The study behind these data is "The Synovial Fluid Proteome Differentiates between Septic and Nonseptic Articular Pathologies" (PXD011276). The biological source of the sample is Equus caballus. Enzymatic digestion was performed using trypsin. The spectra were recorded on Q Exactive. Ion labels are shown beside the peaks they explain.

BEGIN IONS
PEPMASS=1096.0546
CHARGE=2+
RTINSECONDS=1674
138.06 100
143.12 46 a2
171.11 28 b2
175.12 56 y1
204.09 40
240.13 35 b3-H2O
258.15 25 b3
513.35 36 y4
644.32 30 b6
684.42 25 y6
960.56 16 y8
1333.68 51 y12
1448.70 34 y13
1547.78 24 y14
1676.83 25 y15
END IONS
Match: AVSEKEVDSGNDIYGNPIKR - very strong, 99%
PTMs: none
Chemical formula: C93H151N27O34
Calculated mass: 2190.0917 Da
Error: +1.4 ppm
Share of listed intensity explained: 75%
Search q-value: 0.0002
Measured neutral mass: 2190.095 Da
Order not shown by the fragments: A1-V2, E4-K5, S9-D12, I13-Y14, G15-N16, P17-K19